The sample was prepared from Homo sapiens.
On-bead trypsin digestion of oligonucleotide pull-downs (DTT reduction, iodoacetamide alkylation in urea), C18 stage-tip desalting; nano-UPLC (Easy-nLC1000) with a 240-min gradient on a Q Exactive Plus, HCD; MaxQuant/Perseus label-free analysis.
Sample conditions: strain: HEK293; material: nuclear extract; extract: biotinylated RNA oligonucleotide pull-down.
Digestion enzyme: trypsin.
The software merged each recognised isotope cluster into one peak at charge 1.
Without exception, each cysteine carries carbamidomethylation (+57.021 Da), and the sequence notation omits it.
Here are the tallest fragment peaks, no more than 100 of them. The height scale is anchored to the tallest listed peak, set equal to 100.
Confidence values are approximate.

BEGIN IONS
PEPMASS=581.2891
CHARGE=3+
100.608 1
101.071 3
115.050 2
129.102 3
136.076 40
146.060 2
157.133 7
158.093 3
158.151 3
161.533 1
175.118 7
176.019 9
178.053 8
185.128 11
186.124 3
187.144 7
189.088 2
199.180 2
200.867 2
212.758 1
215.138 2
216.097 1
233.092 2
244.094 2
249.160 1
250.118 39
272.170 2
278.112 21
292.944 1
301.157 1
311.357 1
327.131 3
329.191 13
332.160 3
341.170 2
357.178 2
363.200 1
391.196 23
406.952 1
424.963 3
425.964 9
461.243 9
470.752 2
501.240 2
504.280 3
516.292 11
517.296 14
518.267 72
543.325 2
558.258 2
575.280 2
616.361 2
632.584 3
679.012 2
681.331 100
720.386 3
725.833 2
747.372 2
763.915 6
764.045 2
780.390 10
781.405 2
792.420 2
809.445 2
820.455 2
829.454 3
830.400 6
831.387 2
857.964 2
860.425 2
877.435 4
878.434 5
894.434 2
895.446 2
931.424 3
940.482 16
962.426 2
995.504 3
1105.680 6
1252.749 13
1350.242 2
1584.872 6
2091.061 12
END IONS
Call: NYILDQTNVYGSAQR (0.99)
Mass error: +1.4 ppm
Matched intensity: 60%
Bonds covered: 10 of 14
Protein match: Heterogeneous nuclear ribonucleoprotein U-like protein 1 (HNRNPUL1, Q9BUJ2)
Taxon: Homo sapiens
Ion assignments:
mz,ion
175.118,y1
461.243,y4
518.267,y5
681.331,y6
341.170,y6++
780.390,y7
894.434,y8
995.504,y9
278.112,b2
391.196,b3
504.280,b4
747.372,b6
158.093,y1-NH3
501.240,y5-NH3
332.160,y6-H2O++
830.400,b7-H2O
831.387,b7-NH3
250.118,a2
363.200,a3
575.280,prec-H2O+++
216.097,internal TN
244.094,internal DQ
357.178,internal LDQ
101.071,immonium Q
136.076,immonium Y